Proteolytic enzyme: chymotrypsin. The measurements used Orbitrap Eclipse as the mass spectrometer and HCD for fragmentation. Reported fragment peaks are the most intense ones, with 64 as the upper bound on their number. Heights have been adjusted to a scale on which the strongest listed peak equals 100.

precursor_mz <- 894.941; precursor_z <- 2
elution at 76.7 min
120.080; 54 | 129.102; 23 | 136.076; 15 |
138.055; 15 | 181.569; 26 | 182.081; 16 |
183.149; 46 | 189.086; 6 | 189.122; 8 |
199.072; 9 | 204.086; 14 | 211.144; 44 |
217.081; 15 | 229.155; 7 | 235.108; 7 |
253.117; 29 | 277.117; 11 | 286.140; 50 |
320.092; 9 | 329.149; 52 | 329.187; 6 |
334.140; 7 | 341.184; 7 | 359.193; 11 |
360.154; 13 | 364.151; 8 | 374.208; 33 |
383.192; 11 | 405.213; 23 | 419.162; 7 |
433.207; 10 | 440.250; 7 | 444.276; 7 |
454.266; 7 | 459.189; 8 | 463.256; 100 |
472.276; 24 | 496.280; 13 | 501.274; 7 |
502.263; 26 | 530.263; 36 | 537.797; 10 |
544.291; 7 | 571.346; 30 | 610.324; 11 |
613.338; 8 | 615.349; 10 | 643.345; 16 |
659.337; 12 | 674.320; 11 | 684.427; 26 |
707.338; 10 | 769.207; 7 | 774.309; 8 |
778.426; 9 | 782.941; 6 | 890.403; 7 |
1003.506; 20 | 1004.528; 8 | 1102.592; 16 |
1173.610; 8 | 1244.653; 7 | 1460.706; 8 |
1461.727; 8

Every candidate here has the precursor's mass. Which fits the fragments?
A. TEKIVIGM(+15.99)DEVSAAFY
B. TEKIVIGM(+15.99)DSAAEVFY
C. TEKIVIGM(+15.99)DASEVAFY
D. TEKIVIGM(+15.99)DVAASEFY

Option: D; peptide: TEKIVIGM(+15.99)DVAASEFY. Ion matches (b and y): 9 for A, 9 for B, 9 for C and 12 for D.

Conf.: high, 99%
Marked peaks:
- 120.08: imm(F)
- 136.08: imm(Y)
- 182.08: y1+
- 286.14: int(DVA)
- 320.09: int(GM(+15.99)D)
- 329.15: y2+
- 341.18: b3-H2O+
- 359.19: b3+
- 364.15: int(SEF)
- 419.16: int(GM(+15.99)DV)
- 454.27: b4-H2O+
- 472.28: b4+
- 502.26: b9++
- 571.35: b5+
- 684.43: b6+
- 1003.51: b9+
- 1102.59: b10+
- 1173.61: b11+
- 1244.65: b12+
- 1460.71: b14+